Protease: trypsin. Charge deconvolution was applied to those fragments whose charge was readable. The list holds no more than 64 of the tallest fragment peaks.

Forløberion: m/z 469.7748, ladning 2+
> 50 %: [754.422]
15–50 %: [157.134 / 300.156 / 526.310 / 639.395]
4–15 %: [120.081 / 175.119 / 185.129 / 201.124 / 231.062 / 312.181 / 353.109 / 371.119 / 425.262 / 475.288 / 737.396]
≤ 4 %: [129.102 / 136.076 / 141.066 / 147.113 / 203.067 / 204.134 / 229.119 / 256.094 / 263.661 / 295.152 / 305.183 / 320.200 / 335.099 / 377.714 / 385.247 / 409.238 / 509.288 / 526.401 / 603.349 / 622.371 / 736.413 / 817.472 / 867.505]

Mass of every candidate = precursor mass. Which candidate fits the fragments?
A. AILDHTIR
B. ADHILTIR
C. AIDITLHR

Best fit: C
Matched b and y ions: 7 for A, 2 for B and 12 for C.

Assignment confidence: almost certain
Assignments:
754.42: y6
157.13: a2
526.31: y4
639.40: y5
300.16: b3
185.13: b2
175.12: y1
425.26: y3
201.12: internal-ID-CO
737.40: y6-NH3
312.18: y2
377.71: y6(2+)
229.12: internal-ID
736.41: y6-H2O
295.15: y2-NH3
320.20: y5(2+)
263.66: y4(2+)
867.51: y7
622.37: y5-NH3
509.29: y4-NH3